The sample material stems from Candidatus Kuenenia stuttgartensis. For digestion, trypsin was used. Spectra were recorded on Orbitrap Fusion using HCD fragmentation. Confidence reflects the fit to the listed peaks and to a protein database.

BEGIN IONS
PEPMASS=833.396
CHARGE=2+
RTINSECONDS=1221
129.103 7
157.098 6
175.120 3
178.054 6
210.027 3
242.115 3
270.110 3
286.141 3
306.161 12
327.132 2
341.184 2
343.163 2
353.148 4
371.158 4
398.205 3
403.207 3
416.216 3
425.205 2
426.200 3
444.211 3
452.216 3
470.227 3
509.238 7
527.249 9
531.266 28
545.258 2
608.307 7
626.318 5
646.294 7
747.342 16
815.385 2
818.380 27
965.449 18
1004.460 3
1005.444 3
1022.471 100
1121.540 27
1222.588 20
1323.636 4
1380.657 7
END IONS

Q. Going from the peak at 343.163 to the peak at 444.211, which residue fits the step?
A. Observed 101.048, residue mass 101.048, matched to threonine (T).

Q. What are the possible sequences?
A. GVEGTTVGFATDGANNR [0.99]

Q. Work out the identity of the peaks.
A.
1022.471 → y10+
531.266 → y5+
818.380 → y8+
1121.540 → y11+
1222.588 → y12+
965.449 → y9+
747.342 → y7+
527.249 → b6-H2O+
129.103 → a2+
646.294 → y6+
1380.657 → y14+
157.098 → b2+
626.318 → b7-H2O+
1323.636 → y13+
1005.444 → y10-NH3+
426.200 → b5-H2O+
1004.460 → y10-H2O+
416.216 → a5+
175.120 → y1+
444.211 → b5+
403.207 → y3+
286.141 → b3+
545.258 → b6+
343.163 → b4+

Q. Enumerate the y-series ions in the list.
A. y1, y3, y5, y6, y7, y8, y9, y10, y11, y12, y13 and y14.